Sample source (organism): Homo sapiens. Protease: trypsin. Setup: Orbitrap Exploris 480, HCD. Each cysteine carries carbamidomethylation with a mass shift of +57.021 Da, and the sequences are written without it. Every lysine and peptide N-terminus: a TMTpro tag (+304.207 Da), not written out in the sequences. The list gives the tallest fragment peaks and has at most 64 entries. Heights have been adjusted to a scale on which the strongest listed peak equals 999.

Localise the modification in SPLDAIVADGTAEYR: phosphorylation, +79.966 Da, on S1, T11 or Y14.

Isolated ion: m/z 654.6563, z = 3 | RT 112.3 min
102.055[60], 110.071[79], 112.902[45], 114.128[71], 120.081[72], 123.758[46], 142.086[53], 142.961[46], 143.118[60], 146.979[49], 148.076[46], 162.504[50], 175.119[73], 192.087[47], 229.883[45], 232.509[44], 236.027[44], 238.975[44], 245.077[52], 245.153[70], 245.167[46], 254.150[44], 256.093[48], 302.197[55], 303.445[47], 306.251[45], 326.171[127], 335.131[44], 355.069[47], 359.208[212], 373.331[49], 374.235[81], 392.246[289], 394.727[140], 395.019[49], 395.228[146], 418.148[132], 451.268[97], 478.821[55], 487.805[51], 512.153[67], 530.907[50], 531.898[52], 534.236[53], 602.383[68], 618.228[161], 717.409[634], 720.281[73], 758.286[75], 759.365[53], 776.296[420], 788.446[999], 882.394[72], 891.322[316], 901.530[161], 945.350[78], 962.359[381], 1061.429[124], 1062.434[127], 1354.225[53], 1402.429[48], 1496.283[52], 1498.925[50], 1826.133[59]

It is on Y14, making the peptide SPLDAIVADGTAEY(+79.97)R. Ion(s) y2 at 418.148 and y4 at 618.228: match for Y14, no match for T11. Agreement with b4 at 717.409, y6 at 776.296 and b5 at 788.446 is found for Y14 but not for S1.

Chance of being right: 99%
Annotation:
y1	175.119
y2	418.148
y4	618.228
y6	776.296
y7	891.322
y8	962.359
y9	1061.429
b1	392.246
b3	602.383
b4	717.409
b5	788.446
b6	901.530
y6-H2O	758.286
internal PLD	326.171
Imm-E	102.055
y9 isotope	1062.434